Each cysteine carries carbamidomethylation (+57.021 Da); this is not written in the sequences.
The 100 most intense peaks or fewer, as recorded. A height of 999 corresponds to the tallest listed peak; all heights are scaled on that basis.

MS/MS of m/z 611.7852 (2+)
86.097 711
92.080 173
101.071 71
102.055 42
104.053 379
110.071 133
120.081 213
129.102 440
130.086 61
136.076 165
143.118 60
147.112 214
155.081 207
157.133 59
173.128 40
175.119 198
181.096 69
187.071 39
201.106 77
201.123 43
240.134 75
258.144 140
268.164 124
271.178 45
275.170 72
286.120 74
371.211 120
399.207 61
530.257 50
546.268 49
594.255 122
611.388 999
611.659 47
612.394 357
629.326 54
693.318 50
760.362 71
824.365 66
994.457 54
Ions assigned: y1 +K 147.112, y2 +Q 275.170, y5 +GM(+15.99)D 594.255, y6 +V 693.318, y7 +M 824.365, y9 +GI 994.457, y10++ +P 546.268, b3 +MPG 286.120, b4 +I 399.207, b5 +M 530.257, b6 +V 629.326, y1-H2O 129.102, y1-NH3 130.086, y2-NH3 258.144, y7-CH4SO 760.362, a2 201.106, a4 371.211, internal PG 155.081, internal PGI 268.164, immonium L/I 86.097, immonium Q 101.071, immonium M 104.053
Leading candidate: MPGIMVGM(+15.99)DQK
Confidence: 99%
Molecular formula: C50H87N13O16S3
Monoisotopic mass: 1221.5556 Da
Observed mass: 1221.556 Da
Order not fixed by the main ion series: G7-D9

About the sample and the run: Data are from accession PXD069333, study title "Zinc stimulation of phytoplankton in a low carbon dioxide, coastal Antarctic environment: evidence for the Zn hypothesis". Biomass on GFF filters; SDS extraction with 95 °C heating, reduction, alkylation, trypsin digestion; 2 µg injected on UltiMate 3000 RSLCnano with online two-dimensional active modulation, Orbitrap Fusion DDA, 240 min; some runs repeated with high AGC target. Experimental condition: organism: marine phytoplankton community (marine metagenome); material: seawater particulate biomass on GFF filter; setting: coastal Antarctic surface ocean, shipboard incubation; treatment: iron. Protein cleavage by trypsin. Spectrometer: Orbitrap Fusion.